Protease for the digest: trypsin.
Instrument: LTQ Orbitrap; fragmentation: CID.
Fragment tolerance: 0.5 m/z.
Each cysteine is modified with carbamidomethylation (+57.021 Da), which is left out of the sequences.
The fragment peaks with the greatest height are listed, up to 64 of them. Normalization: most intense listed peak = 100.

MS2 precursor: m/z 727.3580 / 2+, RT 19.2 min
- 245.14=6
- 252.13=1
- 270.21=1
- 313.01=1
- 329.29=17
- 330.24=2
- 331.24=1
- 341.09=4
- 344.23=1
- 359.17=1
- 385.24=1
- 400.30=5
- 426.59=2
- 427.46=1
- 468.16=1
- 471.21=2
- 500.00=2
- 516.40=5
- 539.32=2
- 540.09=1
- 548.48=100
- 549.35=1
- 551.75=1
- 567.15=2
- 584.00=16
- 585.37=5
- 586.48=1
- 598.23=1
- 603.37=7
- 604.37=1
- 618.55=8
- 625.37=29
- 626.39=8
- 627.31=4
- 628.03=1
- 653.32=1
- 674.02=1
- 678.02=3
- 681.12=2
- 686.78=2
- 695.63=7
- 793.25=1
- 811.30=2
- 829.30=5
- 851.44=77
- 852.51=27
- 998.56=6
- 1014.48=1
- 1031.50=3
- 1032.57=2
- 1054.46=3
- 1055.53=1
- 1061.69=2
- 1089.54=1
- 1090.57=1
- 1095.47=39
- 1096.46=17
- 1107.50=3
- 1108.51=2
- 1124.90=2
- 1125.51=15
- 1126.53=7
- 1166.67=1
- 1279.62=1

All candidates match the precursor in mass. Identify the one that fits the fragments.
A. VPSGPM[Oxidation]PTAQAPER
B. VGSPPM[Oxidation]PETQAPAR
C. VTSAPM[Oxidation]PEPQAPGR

C - VTSAPM[Oxidation]PEPQAPGR.

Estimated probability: 99%
Peak assignments: 329.29: y(3), 341.09: b(4)-H2O, 400.30: y(4), 500.00: y(9) 2+, 548.48: y(10) 2+, 584.00: y(11) 2+, 585.37: b(6)-H2O, 586.48: b(6)-H2O M+1, 603.37: b(6), 604.37: b(6) M+1, 625.37: y(6), 626.39: y(6) M+1, 678.02: y(13) 2+, 811.30: b(8)-H2O, 829.30: b(8), 851.44: y(8), 852.51: y(8) M+1, 998.56: y(9), 1054.46: b(10), 1055.53: b(10) M+1, 1095.47: y(10), 1096.46: y(10) M+1, 1107.50: b(11)-H2O, 1125.51: b(11), 1126.53: b(11) M+1